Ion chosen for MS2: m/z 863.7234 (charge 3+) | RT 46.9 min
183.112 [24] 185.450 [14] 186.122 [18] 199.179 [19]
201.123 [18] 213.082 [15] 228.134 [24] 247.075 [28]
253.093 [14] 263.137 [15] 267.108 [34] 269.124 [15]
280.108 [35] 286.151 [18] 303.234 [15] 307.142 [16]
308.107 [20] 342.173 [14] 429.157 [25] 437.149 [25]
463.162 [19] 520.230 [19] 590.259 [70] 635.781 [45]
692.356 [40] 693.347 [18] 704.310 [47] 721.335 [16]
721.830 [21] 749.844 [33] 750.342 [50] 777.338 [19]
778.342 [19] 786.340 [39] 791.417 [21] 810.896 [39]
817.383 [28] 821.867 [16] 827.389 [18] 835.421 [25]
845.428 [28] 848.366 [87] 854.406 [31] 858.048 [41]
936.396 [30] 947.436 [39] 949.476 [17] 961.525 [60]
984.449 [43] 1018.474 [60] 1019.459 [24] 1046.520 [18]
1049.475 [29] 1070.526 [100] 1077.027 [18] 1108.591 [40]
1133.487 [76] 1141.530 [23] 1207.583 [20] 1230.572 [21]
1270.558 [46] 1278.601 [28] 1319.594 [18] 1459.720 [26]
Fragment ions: [(520.230, "y(4)"), (777.338, "y(6) +QE"), (848.366, "y(7) +A"), (947.436, "y(8) +V"), (1018.474, "y(9) +A"), (1133.487, "y(10) +D"), (1270.558, "y(11) +H"), (635.781, "y(11)++"), (827.389, "y(15)++"), (984.449, "y(18)++ +NEA"), (1077.027, "y(19)++ +K(+57.02)"), (1141.530, "y(20)++ +E"), (308.107, "b(2) +C(+57.02)F"), (437.149, "b(3) +E"), (936.396, "b(7)"), (1049.475, "b(8) +I"), (1319.594, "b(11) +QAA"), (786.340, "b(13)++ +HD"), (821.867, "b(14)++ +A"), (854.406, "y(16)-NH3++"), (1230.572, "b(10)-H2O"), (280.108, "a(2)"), (858.048, "p-NH3+++"), (253.093, "HD internal"), (778.342, "y(6) isotope")]
Candidates, best first:
#1 C(+57.02)FEK(+57.02)NEAIQAAHDAVAQEGQC(+57.02)R - 85%
Modified residues: carbamidomethylation on C1, carbamidomethylation on K4 and carbamidomethylation on C21 | Error: -0.5 ppm | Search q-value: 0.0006 | Residues whose order the peaks leave open: C1-F2, N5-A7, Q9-A11, Q17-E18, G19-R22

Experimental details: Taxon: Homo sapiens. Sample conditions: material: frontal cortex; clinical group: normal. Enzyme: trypsin. These are HCD spectra acquired on Q Exactive HF.